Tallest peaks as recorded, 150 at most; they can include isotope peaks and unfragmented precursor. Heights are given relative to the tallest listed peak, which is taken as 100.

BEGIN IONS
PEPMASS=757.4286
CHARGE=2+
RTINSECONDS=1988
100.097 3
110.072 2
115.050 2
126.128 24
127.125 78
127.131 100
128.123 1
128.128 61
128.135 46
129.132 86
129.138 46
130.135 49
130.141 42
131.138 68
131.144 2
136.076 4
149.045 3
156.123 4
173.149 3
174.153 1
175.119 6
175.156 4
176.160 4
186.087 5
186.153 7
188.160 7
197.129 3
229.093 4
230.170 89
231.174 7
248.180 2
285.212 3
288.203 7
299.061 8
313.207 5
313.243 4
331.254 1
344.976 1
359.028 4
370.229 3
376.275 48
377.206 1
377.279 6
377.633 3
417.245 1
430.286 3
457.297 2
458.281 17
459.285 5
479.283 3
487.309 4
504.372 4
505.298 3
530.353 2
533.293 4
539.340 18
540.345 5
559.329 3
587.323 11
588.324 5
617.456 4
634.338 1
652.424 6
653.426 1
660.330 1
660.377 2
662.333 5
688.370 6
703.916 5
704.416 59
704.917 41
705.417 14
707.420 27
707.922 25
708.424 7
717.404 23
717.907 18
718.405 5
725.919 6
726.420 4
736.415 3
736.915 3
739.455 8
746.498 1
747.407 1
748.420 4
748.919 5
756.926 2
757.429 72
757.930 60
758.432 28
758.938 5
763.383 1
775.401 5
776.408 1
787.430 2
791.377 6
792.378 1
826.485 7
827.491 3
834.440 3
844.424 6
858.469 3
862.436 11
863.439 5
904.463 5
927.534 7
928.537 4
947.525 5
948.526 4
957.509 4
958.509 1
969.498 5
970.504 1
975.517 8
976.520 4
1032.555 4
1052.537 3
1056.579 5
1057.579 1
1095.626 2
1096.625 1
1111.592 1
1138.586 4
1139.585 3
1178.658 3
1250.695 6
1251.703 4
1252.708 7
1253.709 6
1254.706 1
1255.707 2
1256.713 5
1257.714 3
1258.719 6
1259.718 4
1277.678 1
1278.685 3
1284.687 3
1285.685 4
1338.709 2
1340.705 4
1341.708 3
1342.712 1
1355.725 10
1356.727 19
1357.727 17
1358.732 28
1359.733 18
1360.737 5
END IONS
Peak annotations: [(126.128, "reporter"), (127.125, "reporter"), (127.131, "reporter"), (128.123, "reporter"), (128.128, "reporter"), (128.135, "reporter"), (129.132, "reporter"), (129.138, "reporter"), (130.135, "reporter"), (130.141, "reporter"), (131.138, "reporter"), (131.144, "reporter"), (136.076, "imm. Y"), (230.170, "cleaved tag"), (231.174, "cleaved tag isotope"), (370.229, "y4²⁺"), (376.275, "y1"), (377.279, "y1 isotope"), (430.286, "a1"), (458.281, "b1"), (459.285, "b1 isotope"), (539.340, "y2"), (540.345, "y2 isotope"), (559.329, "a2"), (587.323, "b2"), (588.324, "b2 isotope"), (652.424, "y3"), (653.426, "y3 isotope"), (660.377, "a3"), (688.370, "b3"), (739.455, "y4"), (747.407, "a4"), (748.420, "precursor-H2O²⁺"), (748.919, "precursor-NH3²⁺"), (757.429, "precursor²⁺"), (757.930, "precursor²⁺ isotope"), (758.432, "precursor²⁺ 2nd isotope"), (758.938, "precursor²⁺ 3rd isotope"), (775.401, "b4"), (776.408, "b4 isotope"), (826.485, "y5"), (827.491, "y5 isotope"), (834.440, "a5"), (844.424, "b5-H2O"), (862.436, "b5"), (863.439, "b5 isotope"), (927.534, "y6"), (928.537, "y6 isotope"), (947.525, "a6"), (948.526, "a6 isotope"), (957.509, "b6-H2O"), (958.509, "b6-H2O isotope"), (975.517, "b6"), (976.520, "b6 isotope"), (1056.579, "y7"), (1057.579, "y7 isotope"), (1138.586, "b7"), (1139.585, "b7 isotope")]
Call: (+229.16)-K(+100.02)ETSSLYK(+229.16), highly likely
Modified residues: a TMT 6/10/11-plex tag on the N-terminus, succinylation on K1 and a TMT 6/10/11-plex tag on K8; Theoretical neutral mass: 1512.8441 Da; Precursor mass error: -1.0 ppm; Share of listed intensity explained: 66%; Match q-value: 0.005; From protein: Protein NipSnap homolog 2 (Nipsnap2, O55126); Residues: 63-70; Residues the ladder does not order: none

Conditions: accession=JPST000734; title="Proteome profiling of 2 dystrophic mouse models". The sample material stems from Mus musculus. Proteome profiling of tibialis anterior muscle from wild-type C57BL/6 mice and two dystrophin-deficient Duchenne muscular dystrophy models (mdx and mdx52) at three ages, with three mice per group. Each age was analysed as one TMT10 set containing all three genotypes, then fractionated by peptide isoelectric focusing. Proteins were cut into peptides with trypsin. Recorded with HCD fragmentation (instrument: Q Exactive).